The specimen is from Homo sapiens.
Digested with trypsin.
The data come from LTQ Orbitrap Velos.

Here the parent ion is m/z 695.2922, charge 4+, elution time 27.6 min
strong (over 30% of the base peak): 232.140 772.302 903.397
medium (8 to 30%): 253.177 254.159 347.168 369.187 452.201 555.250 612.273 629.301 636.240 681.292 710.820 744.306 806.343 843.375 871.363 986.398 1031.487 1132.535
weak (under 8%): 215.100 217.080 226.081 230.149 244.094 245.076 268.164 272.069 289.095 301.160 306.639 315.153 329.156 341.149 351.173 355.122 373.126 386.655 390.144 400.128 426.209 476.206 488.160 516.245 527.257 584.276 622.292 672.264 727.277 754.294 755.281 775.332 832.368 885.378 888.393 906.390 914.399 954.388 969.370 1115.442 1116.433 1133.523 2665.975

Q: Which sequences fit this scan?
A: RPDGEGC[+57.0215]VDENEC[+57.0215]QTKPGIC[+57.0215]EN[+0.9840]GR, 0.99

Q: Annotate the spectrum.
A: int VD (215.100) | int DE-CO (217.080) | int EN-H2O (226.081) | int TK (230.149) | y2 (232.140) | int EN (244.094) | int DE (245.076) | b2 (254.159) | int PGI (268.164) | int C[+57.0215]Q (289.095) | b6²⁺ (306.639) | y3-H2O (329.156) | y3 (347.168) | b3-H2O (351.173) | b3 (369.187) | b7²⁺ (386.655) | int C[+57.0215]QT (390.144) | b4 (426.209) | y8²⁺ (452.201) | y4 (476.206) | int DENE (488.160) | y9²⁺ (516.245) | a5 (527.257) | b5 (555.250) | a6 (584.276) | b6 (612.273) | y11-NH3²⁺ (622.292) | y5 (636.240) | int PGIC[+57.0215]EN[+0.9840] (672.264) | y12²⁺ (710.820) | a7 (744.306) | b7-H2O (754.294) | b7-NH3 (755.281) | b7 (772.302) | y13²⁺ (775.332) | y7 (806.343) | y14²⁺ (832.368) | a8 (843.375) | b8 (871.363) | y8-H2O (885.378) | y8 (903.397) | y16²⁺ (954.388) | b9-NH3 (969.370) | b9 (986.398) | y9 (1031.487) | b10 (1115.442) | y10 (1132.535)

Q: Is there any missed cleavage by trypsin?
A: None were missed.

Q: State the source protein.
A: Fibrillin-1 (FBN1, P35555), residues 2283 to 2306.

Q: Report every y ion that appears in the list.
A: y2, y3, y4, y5, y7, y8, y9, y10, y12, y13, y14 and y16.